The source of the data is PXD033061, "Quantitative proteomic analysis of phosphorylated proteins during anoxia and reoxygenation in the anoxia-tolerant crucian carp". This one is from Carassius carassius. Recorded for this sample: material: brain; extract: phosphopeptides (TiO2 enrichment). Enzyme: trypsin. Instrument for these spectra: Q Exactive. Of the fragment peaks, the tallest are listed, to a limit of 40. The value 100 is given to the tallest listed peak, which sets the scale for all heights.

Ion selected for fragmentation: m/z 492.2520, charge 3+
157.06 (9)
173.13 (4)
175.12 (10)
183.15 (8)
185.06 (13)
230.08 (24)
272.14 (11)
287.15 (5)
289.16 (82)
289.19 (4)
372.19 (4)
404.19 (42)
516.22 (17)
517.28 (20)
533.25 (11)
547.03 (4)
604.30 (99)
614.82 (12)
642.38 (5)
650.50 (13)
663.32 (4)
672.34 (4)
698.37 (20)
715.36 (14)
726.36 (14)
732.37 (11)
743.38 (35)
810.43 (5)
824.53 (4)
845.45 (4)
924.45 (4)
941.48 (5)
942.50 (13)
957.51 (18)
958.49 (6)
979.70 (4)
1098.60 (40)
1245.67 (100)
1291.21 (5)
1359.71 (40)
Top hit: NN[Deamidated]FRPLQSLDNR, 0.55; or N[Deamidated]NFRPLQSLDNR, 0.40
Too few site-determining ions to place the modification firmly.
Measured neutral mass: 1473.734 Da
Matched peaks for the first candidate: y1 (175.12), y2 (289.16), y3 (404.19), y4 (517.28), y5 (604.30), y6 (732.37), y7 (845.45), y8 (942.50), y9 (1098.60), y10 (1245.67), b2 (230.08), b4 (533.25), b6 (743.38), b6^2+ (372.19), b8 (958.49), y2-NH3 (272.14), y10-NH3^2+ (614.82), y11-NH3^2+ (672.34), b4-NH3 (516.22), b6-NH3 (726.36)